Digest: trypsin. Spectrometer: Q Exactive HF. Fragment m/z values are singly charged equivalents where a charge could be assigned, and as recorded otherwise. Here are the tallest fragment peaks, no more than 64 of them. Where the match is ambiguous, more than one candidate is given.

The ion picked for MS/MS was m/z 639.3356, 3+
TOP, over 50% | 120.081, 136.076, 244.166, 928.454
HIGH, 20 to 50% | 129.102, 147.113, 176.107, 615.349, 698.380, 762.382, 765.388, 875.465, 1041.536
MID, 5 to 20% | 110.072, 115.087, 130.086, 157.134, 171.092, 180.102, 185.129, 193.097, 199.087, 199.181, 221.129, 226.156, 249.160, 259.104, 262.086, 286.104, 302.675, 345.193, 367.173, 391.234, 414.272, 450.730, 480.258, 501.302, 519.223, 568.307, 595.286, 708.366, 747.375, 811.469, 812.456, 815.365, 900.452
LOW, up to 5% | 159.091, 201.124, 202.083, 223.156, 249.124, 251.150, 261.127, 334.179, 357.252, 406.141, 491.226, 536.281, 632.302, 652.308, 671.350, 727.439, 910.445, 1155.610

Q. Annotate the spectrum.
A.
147.113: y1
244.166: y2
357.252: y3
414.272: y4
501.302: y5
615.349: y6
762.382: y7
875.465: y8
367.173: b3
480.258: b4
595.286: b5
708.366: b6
765.388: b7
928.454: b8
1041.536: b9
129.102: y1-H2O
130.086: y1-NH3
226.156: y2-H2O
698.380: y7-CH4SO
811.469: y8-CH4SO
747.375: b7-H2O
910.445: b8-H2O
202.083: internal NS
223.156: internal HI-CO
251.150: internal HI
259.104: internal NSG
261.127: internal LM[Oxidation]
262.086: internal M[Oxidation]N
334.179: internal LGY
406.141: internal M[Oxidation]NSG
110.072: imm(H)
136.076: imm(Y)

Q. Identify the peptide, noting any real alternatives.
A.
- TQHIDLGYLLM[Oxidation]NSGLPK: 0.99

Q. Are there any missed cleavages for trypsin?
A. None present.

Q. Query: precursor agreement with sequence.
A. The mass error is -1.2 ppm, as the calculated m/z is 639.3364.